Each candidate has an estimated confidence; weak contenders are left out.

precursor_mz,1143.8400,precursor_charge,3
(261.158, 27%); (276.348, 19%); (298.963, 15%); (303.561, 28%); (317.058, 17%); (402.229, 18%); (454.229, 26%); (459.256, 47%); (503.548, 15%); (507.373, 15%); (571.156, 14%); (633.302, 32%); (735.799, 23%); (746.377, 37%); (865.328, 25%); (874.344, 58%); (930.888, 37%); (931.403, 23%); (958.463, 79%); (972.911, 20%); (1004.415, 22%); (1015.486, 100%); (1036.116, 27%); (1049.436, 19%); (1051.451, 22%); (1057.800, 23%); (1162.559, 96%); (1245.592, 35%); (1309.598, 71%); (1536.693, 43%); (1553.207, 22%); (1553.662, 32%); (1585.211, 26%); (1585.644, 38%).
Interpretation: LFPAGLDQTDM[+15.9949]HGDSEYNIM[+15.9949]FGPDIC[+71.0371]GPGTK, 90%
Formula: C148H221N37O51S3
Precursor mass error: -0.5 ppm
Matched intensity: 57%
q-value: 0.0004
Source protein: Calreticulin (CALR, P52193)
Precursor neutral mass: 3428.498 Da
Annotated peaks: 261.16 [b2+] | 402.23 [y4+] | 454.23 [PAGLD internal] | 459.26 [y5+] | 633.30 [y6+] | 746.38 [y7+] | 958.46 [y9+] | 1004.42 [b18++] | 1015.49 [y10+] | 1162.56 [y11+] | 1245.59 [y12-CH4SO+] | 1309.60 [y12+] | 1536.69 [y14+] | 1585.21 [y29++]

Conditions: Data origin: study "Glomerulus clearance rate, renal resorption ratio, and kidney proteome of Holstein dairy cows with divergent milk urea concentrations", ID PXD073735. Sample species: Bos taurus. Experimental condition: strain: German Holstein; material: kidney cortex and medulla; medium: total mixed ration, 15% crude protein. The sample was digested using trypsin. For these measurements the instrument was Q Exactive HF.